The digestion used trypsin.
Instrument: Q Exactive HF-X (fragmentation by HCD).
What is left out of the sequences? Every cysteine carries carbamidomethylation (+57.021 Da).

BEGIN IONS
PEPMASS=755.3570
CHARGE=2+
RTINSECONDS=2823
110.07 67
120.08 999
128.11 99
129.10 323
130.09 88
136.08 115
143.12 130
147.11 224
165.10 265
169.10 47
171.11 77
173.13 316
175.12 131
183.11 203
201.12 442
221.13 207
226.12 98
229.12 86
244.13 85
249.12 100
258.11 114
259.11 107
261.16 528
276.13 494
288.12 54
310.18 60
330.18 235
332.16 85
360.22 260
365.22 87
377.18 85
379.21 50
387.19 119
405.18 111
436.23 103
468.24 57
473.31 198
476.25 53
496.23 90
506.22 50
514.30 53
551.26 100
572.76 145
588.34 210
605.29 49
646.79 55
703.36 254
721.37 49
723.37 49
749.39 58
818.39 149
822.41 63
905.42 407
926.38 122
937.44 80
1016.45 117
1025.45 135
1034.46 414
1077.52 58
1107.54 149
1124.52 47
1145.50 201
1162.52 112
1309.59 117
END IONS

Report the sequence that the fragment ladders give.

A precursor at m/z 755.3570 with charge 2+ means a neutral mass of 1508.699 Da.

y series, read from the C-terminus, starting from water plus a proton (19.018):
y1 147.11: +128.09 = K
y2 261.16: +114.05 = N
y3 360.22: +99.06 = V
y4 473.31: +113.09 = L/I
y5 588.34: +115.03 = D
y6 703.36: +115.02 = a gap consistent with D
y7 818.39: +115.03 = D
y8 905.42: +87.03 = S
y9 1034.46: +129.04 = E
y10 1162.52: +128.06 = Q
y11 1309.59: +147.07 = F
From the final y ion to the full peptide (MH+): 200.12 = a gap consistent with L/I + S, or T + V

b series read N-terminus first; origin at a proton (1.007):
b2 201.12: +200.11 = a gap consistent with L/I + S, or T + V
b4 476.25: +275.13 = a gap consistent with F + Q, or K + M(+15.99)
b5 605.29: +129.04 = E

What the steps support is [gap 200.11]FQESD[gap 115.02]DLVNK; they leave the rest open. Any L could be I.

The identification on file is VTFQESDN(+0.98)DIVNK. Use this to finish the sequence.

200.11 = VT (calculated 200.116)
115.02 = N(+0.98) (calculated 115.027)
Peptide mass: 1508.699 Da (calculated).

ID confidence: almost certain, 99%
Fragment assignments: 120.08 = immonium F | 129.10 = y1-H2O | 130.09 = y1-NH3 | 147.11 = y1 | 173.13 = a2 | 183.11 = b2-H2O | 201.12 = b2 | 221.13 = TF-CO internal | 229.12 = DI internal | 244.13 = y2-NH3 | 249.12 = TF internal | 258.11 = QE internal | 261.16 = y2 | 276.13 = FQ internal | 330.18 = b3-H2O | 360.22 = y3 | 377.18 = TFQ internal | 405.18 = FQE internal | 473.31 = y4 | 476.25 = b4 | 506.22 = TFQE internal | 572.76 = y10-H2O^2 | 588.34 = y5 | 605.29 = b5 | 646.79 = y11-NH3^2 | 703.36 = y6 | 818.39 = y7 | 905.42 = y8 | 1016.45 = y9-H2O | 1034.46 = y9 | 1145.50 = y10-NH3 | 1162.52 = y10 | 1309.59 = y11